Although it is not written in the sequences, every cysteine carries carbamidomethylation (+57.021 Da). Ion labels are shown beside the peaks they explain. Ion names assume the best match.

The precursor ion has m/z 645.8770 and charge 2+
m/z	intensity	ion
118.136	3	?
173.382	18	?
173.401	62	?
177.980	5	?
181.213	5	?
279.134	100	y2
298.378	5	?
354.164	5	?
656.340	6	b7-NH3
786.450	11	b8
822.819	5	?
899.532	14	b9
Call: AGFIVNALLIPY [0.90]
Modifications: none
Mass error: +0.8 ppm
Backbone bonds with an ion: 3 of 11
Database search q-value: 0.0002
Protein: 3-hydroxybutyryl-CoA dehydrogenase (fadB21, A0A0D8FYK9)
Residues: 186-197
Neutral mass: 1289.739 Da
Cleavage: one end was not made by the enzyme

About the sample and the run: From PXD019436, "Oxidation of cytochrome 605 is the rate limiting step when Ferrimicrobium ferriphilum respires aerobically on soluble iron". Sample organism: Ferrimicrobium acidiphilum DSM 19497. Protease: trypsin. Mass spectrometer Orbitrap Fusion, fragmentation HCD.